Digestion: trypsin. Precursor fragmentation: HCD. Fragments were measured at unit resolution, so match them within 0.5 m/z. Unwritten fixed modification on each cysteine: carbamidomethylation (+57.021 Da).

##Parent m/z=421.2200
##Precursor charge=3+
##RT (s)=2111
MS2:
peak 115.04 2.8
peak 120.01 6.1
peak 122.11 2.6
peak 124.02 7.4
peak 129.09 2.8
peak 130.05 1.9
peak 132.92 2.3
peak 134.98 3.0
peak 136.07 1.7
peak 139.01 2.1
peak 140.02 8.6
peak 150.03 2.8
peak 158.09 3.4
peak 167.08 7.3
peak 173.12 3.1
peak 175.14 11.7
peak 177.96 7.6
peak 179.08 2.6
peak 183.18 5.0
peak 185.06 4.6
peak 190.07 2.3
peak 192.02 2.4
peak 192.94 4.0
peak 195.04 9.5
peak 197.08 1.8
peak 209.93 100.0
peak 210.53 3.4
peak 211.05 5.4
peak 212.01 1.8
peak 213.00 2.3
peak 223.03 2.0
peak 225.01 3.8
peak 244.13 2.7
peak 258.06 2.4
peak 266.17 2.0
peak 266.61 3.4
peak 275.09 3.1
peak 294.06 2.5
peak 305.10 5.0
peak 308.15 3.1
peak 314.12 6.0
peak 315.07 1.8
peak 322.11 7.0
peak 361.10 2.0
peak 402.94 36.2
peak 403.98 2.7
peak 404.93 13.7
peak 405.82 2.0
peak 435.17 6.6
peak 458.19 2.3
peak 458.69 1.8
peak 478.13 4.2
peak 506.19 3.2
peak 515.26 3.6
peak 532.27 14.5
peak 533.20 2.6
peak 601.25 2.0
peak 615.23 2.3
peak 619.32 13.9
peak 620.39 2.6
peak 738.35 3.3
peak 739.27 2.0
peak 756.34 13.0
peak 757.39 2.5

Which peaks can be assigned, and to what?
175.14: y1
435.17: y3
532.27: y4
619.32: y5
756.34: y6
213.00: b2
506.19: b5
305.10: y2-17
515.26: y4-17
195.04: b2-18
294.06: b3-18
120.01: imm. F
533.20: y4 iso1
620.39: y5 iso1
757.39: y6 iso1

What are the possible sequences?
[Gln->pyro-Glu]-QTVGHHSPLFR
Confidence: high, 99%